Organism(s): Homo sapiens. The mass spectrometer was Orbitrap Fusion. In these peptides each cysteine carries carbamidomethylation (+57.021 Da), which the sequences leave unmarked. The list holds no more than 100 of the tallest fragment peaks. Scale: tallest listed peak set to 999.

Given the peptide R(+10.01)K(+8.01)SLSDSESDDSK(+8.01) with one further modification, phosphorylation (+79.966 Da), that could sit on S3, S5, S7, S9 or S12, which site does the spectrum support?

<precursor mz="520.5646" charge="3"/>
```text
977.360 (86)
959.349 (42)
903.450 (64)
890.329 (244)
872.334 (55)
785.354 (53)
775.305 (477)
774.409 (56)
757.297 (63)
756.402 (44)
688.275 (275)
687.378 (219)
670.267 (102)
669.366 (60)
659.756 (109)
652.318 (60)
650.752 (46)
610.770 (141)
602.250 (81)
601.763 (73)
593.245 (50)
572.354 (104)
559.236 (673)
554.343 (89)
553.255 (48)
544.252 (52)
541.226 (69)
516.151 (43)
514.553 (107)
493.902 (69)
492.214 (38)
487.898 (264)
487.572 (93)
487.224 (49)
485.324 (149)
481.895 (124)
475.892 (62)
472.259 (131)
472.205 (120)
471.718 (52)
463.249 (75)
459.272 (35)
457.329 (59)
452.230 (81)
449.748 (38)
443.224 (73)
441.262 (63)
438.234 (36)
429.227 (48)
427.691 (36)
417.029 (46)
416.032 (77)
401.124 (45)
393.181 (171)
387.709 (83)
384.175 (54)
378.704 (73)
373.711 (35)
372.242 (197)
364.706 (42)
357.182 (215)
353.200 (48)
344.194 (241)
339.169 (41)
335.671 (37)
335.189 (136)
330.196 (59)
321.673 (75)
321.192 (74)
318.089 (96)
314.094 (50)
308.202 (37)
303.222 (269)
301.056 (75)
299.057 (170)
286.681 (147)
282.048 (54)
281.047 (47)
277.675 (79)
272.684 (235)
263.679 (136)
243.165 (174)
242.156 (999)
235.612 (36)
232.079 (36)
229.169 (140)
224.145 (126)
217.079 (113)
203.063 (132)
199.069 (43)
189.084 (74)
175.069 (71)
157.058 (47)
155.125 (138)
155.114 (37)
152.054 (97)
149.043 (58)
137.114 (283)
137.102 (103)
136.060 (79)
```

It sits on S3: R(+10.01)K(+8.01)S(+79.97)LSDSESDDSK(+8.01). On the basis of b3++ at 235.612 and y9 at 977.360, the site that fits is S3, not S5. Localization to S3 is in line with b6++ at 393.181, y7 at 775.305 and y8 at 890.329; localization to S7 is not. Agreement with y5 at 559.236, y7 at 775.305 and y8 at 890.329 is found for S3 but not for S9.

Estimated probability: 0.99
Ions assigned:
ion	m/z
y1-H2O	137.114
y1	155.125
internal-SD-CO	175.069
internal-SE-CO	189.084
internal-SE-H2O	199.069
internal-SD	203.063
internal-SE	217.079
y2-H2O	224.145
b3++	235.612
y2	242.156
b4-H3PO4++	243.165
b5-H3PO4++	286.681
b2	303.222
internal-SDD	318.089
b5++	335.671
y3-H2O	339.169
b6-H3PO4++	344.194
y3	357.182
b3-H3PO4	372.242
b6-H2O++	384.175
b7-H3PO4++	387.709
b6++	393.181
b7-H2O++	427.691
b8-H3PO4++	452.230
y4	472.205
b4-H3PO4	485.324
parent-H3PO4+++	487.898
b8-H2O++	492.214
parent-H2O+++	514.553
y5-H2O	541.226
b10-H3PO4++	553.255
y5	559.236
b5-H3PO4	572.354
b10-H2O++	593.245
b10++	602.250
b11-H3PO4++	610.770
b11-H2O++	650.752
b5-H2O	652.318
b11++	659.756
y6-H2O	670.267
b6-H3PO4	687.378
y6	688.275
y7-H2O	757.297
b7-H3PO4	774.409
y7	775.305
b6	785.354
y8-H2O	872.334
y8	890.329
b8-H3PO4	903.450
y9-H2O	959.349
y9	977.360